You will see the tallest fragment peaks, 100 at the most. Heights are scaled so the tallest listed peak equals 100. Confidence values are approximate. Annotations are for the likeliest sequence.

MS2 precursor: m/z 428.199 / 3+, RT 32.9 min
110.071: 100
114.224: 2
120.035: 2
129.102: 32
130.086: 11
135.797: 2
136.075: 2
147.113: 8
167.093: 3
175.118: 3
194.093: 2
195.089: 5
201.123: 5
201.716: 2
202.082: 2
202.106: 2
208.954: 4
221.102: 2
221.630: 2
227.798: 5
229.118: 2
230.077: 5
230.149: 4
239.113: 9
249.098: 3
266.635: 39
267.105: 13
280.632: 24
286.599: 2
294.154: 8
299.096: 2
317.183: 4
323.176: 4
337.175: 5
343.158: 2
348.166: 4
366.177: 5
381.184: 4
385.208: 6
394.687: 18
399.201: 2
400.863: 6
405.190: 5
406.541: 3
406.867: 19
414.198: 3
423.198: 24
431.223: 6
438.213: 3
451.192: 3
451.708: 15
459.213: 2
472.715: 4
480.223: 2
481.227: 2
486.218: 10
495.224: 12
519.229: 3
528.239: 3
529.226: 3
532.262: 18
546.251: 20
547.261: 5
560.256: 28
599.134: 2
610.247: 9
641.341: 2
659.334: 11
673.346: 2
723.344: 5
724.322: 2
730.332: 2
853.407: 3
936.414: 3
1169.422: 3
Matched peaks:
147.113,y1
381.184,y3
495.224,y4
610.247,y5
723.344,y6
459.213,y8 2+
267.105,b2
366.177,b3
423.198,b4
560.256,b5
280.632,b5 2+
673.346,b6
337.175,b6 2+
394.687,b7 2+
451.708,b8 2+
129.102,y1-H2O
130.086,y1-NH3
230.149,y2-CH4SO
317.183,y3-CH4SO
431.223,y4-CH4SO
546.251,y5-CH4SO
659.334,y6-CH4SO
249.098,b2-H2O
348.166,b3-H2O
405.190,b4-H2O
486.218,b9-H2O 2+
239.113,a2
532.262,a5
406.867,prec-CH4SO 3+
167.093,internal GH-CO
195.089,internal GH
201.123,internal EV-CO
202.082,internal NS
229.118,internal EV
230.077,internal DN
294.154,internal VGH
343.158,internal IDN
480.223,internal HIDN
110.071,immonium H
Peptide call: HEVGHIDNSM[+15.9949]K (prob. 0.99)
Modified residues: oxidation on M10
Molecular formula: C52H83N17O19S
Calculated mass: 1281.5772 Da
Explained intensity: 77%
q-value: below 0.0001
Source protein: Endoplasmic reticulum-Golgi intermediate compartment protein 1 (Ergic1, Q9DC16)
Residues: 96-106
Species: Mus musculus
Stretches of unproven order: H1-E2, S9-M10

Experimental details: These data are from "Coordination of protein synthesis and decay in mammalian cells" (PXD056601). The sample was sourced from Mus musculus. Proteolytic enzyme: trypsin. Fragmentation by HCD; spectra measured on Orbitrap Exploris 480.